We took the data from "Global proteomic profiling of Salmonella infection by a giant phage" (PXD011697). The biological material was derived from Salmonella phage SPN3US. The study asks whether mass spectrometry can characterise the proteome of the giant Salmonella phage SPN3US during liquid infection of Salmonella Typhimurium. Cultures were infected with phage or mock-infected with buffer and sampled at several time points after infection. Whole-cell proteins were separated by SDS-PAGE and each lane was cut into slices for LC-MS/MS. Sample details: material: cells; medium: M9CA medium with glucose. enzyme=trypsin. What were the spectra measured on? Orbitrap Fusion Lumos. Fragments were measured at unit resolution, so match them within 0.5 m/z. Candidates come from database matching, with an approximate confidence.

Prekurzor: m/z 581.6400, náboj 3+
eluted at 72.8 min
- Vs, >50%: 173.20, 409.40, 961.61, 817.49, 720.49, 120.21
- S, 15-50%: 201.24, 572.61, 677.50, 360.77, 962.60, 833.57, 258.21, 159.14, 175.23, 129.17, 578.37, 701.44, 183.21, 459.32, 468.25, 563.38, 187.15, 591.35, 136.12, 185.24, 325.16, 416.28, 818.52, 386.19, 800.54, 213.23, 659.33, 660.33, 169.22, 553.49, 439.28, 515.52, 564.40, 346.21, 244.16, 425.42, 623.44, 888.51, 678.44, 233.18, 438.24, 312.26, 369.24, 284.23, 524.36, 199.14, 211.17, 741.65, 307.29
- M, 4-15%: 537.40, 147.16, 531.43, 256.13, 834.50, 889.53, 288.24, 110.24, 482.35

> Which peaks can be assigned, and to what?
H immonium: 110.24
F immonium: 120.21
y1: 175.23
y3(2+): 213.23
y2: 288.24
y5(2+): 312.26
y6(2+): 360.77
y7(2+): 409.40
y3: 425.42
y4: 524.36
b5-18: 591.35
y5: 623.44
y6: 720.49
y7: 817.49
y7 iso1: 818.52

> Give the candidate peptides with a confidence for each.
FAQDM[+15.9949]GFLPPVVHIR
Conf.: 99%

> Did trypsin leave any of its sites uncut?
No site was missed.

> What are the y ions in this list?
y1, y2, y3, y4, y5, y6 and y7.

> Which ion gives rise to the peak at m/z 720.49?
That's y6 at m/z 720.49, in other words the last 6 residues (PVVHIR), charge 1+.